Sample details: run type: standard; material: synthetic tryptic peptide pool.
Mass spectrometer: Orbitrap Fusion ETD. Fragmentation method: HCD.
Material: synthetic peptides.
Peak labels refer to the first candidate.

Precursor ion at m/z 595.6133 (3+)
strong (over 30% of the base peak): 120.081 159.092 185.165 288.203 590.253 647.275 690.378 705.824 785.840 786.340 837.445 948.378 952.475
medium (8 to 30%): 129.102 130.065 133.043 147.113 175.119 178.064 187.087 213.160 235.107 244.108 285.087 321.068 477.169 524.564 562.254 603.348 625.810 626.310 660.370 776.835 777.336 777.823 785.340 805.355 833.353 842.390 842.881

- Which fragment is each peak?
  - 647.28: b5+
- 690.38: y6+
- 948.38: b7+
- 120.08: Imm-F
- 159.09: Imm-W
- 837.45: y7+
- 590.25: b4+
- 952.48: y8+
- 603.35: y5+
- 477.17: b3+
- 833.35: b6+
- 129.10: y1-H2O+
- 235.11: internal FS
- 133.04: Imm-C(cam)
- 562.25: a4+
- 147.11: y1+
- 244.11: internal GW
- 321.07: internal C[+57.0215]C[+57.0215]
- 805.36: a6+

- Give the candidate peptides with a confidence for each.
  RC[+57.0215]C[+57.0215]LGWDFSTQQVK
Estimated probability: 0.99

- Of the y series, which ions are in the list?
  y1, y5, y6, y7 and y8.

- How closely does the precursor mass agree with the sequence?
  theoretical_mz=595.6117; error=+2.6 ppm.